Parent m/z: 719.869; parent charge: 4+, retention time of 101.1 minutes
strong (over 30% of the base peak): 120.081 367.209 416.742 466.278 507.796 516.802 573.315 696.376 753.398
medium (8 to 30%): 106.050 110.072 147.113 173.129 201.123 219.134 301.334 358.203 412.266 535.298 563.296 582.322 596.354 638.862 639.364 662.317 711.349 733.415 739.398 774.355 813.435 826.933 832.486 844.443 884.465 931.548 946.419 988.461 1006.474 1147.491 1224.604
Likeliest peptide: RAALPSHVVTMLDNFPTNLHPMSQLS, confident, 99%
Modified residues: none | Chemical formula: C126H202N36O37S2 | Calculated mass: 2875.4473 Da | Matched intensity: 80% | Cleavages seen: 14 of 25 | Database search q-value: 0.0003 | Cleavage: one end was not made by the enzyme | Stretches of unproven order: R1-L4, P5-S6, P16-H20, P21-Q24
Peak labels: imm(F) at 120.081; b13^2 at 696.376; b10-H2O^2 at 507.796; b14^2 at 753.398; b10^2 at 516.802; b7^2 at 367.209; b8^2 at 416.742; b11-H2O^2 at 573.315; b9^2 at 466.278; internal PTNLH at 563.296; b11^2 at 582.322; imm(H) at 110.072; b15^2 at 826.933; b12^2 13C at 639.364; b12^2 at 638.862; y2 at 219.134; y1 at 106.050; y11 at 1224.604; b7 at 733.415; y2-H2O at 201.123; b4 at 412.266; b8 at 832.486; b7-H2O^2 at 358.203; b6 at 596.354; b9 at 931.548; y6 at 662.317

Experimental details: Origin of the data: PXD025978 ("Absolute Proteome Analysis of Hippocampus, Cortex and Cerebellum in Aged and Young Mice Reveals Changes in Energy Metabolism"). Species of origin: Mus musculus. Proteolytic enzyme: trypsin. Acquisition: HCD on Q Exactive HF.